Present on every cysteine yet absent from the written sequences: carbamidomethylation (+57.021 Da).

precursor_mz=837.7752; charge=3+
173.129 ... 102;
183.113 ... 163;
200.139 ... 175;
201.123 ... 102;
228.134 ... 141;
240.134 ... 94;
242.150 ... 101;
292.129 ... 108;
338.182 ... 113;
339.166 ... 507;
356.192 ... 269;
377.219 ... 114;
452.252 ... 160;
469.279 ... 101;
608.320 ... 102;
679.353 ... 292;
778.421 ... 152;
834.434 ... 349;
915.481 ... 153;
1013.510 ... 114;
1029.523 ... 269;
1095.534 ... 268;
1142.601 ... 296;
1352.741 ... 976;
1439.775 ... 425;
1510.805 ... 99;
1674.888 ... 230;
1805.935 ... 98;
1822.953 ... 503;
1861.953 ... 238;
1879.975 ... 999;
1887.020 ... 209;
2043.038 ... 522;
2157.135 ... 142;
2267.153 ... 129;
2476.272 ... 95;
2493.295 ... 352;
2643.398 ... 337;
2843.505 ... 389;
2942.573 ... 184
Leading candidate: QVQLYGPTNASPIINHVASFAQR
Estimated confidence: high
Other possibilities: none found
Precursor mass error: +0.3 ppm
Matched intensity: 68%
Bond coverage: 14 of 22
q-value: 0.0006
Protein: Copine-3 (NEMVEDRAFT_v1g168144, A7S9X6)
Organism: Nematostella vectensis
Neutral mass: 2510.304 Da
Order not shown by the fragments: Q1-V2, P7-N9, P12-I13, S19-R23
Peak assignments: 608.320 y5, 679.353 y6, 778.421 y7, 915.481 y8, 1029.523 y9, 1142.601 y10, 1352.741 y12, 1439.775 y13, 1510.805 y14, 1822.953 y17, 1879.975 y18, 2043.038 y19, 228.134 b2, 356.192 b3, 469.279 b4, 1805.935 y17-NH3, 1861.953 y18-H2O, 1013.510 y19-NH3^2+, 2267.153 y21-NH3, 338.182 b3-H2O, 339.166 b3-NH3, 452.252 b4-NH3, 200.139 a2, 242.150 internal QL

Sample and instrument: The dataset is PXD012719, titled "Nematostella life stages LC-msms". Taxonomy: Nematostella vectensis. Proteolysis: trypsin. Run on Q Exactive. Multiply charged fragments may be listed at their singly charged m/z, since the data were charge-deconvoluted.